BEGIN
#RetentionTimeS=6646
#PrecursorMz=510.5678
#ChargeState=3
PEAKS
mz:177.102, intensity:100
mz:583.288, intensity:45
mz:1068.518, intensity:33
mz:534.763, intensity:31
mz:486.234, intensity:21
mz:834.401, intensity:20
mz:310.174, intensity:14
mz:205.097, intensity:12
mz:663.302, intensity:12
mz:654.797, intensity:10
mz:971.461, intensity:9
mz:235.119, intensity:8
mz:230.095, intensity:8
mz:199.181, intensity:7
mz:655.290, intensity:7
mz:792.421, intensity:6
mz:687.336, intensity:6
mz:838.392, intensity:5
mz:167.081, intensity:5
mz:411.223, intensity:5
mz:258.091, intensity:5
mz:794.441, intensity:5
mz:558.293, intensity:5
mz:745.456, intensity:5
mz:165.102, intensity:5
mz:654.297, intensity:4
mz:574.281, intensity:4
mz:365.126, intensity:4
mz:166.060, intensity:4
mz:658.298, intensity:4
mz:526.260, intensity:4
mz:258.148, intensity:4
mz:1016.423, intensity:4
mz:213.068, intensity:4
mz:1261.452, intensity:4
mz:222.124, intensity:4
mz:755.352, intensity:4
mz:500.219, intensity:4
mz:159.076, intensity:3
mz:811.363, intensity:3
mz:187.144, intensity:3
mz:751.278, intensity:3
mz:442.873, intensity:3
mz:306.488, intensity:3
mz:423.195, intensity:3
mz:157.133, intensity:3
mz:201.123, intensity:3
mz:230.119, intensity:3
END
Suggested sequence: GFC[Carbamidomethyl]PPHFEFTYK
Confidence: very high
PTMs: carbamidomethylation on C3
Elemental formula: C74H96N16O18S
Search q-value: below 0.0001
Residues whose order the peaks leave open: G1-F2, Y11-K12
Assignments:
y2	310.174
y3	411.223
y4	558.293
y5	687.336
y6	834.401
y7	971.461
y7^2	486.234
y8	1068.518
y8^2	534.763
y9^2	583.288
y10^2	663.302
b2	205.097
b3	365.126
y9-H2O^2	574.281
y10-H2O^2	654.297
y10-NH3^2	654.797
a2	177.102
internal-C[Carbamidomethyl]P-CO	230.095
internal-PH	235.119
internal-C[Carbamidomethyl]P	258.091
internal-PHFEF	658.298
internal-PPHFEF	755.352

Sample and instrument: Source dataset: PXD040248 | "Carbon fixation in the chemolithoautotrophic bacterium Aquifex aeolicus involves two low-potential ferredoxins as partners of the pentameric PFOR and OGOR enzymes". Sampled organism(s): Aquifex aeolicus. The peptides come from proteins digested with trypsin. Instrument: Q Exactive, HCD.